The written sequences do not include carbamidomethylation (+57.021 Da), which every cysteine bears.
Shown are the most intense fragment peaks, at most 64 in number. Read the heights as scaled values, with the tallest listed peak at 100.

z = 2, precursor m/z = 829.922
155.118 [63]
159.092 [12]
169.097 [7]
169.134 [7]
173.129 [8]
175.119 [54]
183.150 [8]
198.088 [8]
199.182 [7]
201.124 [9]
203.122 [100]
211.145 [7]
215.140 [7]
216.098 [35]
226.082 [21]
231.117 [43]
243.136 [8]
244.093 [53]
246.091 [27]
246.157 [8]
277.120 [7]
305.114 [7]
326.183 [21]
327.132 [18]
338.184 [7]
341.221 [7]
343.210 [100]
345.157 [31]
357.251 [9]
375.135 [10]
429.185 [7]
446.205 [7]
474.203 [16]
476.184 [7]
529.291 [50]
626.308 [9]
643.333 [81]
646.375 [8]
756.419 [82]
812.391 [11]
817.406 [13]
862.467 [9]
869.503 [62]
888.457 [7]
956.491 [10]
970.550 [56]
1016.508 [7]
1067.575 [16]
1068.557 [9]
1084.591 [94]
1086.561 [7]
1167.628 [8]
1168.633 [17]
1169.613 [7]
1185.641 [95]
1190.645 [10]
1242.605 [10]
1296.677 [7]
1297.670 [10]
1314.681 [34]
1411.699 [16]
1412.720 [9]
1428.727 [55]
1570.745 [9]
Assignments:
m/z 175.119: y(1) +R
m/z 246.157: y(2) +A
m/z 343.210: y(3) +P
m/z 529.291: y(4) +W
m/z 643.333: y(5) +N
m/z 756.419: y(6) +I
m/z 869.503: y(7) +L
m/z 970.550: y(8) +T
m/z 1084.591: y(9) +N
m/z 1185.641: y(10) +T
m/z 1314.681: y(11) +E
m/z 1428.727: y(12) +N
m/z 231.117: b(2) +VM
m/z 345.157: b(3) +N
m/z 474.203: b(4) +E
m/z 1016.508: b(9)
m/z 326.183: y(3)-17
m/z 626.308: y(5)-17
m/z 1067.575: y(9)-17
m/z 1167.628: y(10)-18
m/z 1296.677: y(11)-18
m/z 1411.699: y(12)-17
m/z 203.122: a(2)
m/z 446.205: a(4)
m/z 169.097: int(PA)
m/z 198.088: int(TN-18)
m/z 215.140: int(TL)
m/z 216.098: int(TN)
m/z 226.082: int(NE-18)
m/z 244.093: int(NE)
m/z 246.091: int(MN)
m/z 341.221: int(LIN)
m/z 375.135: int(MNE)
m/z 476.184: int(MNET)
m/z 159.092: Imm-W
m/z 1297.670: y(11)-18+i
Shortlist: {"VMNETNTLINWPAR": 0.99}
Bond coverage: 12 of 13
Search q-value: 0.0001
From protein: SAM domain-containing protein (A0A8R2G9B1)
Position in protein: 89-102
Organism: Bombyx mori
Order taken from the database: V1-M2

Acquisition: Taxonomy: Bombyx mori. The sample: material: whole animal; time: egg, freshly laid (white); stage: egg. enzyme=trypsin. The instrument was Orbitrap Exploris 480, and the fragmentation method was HCD.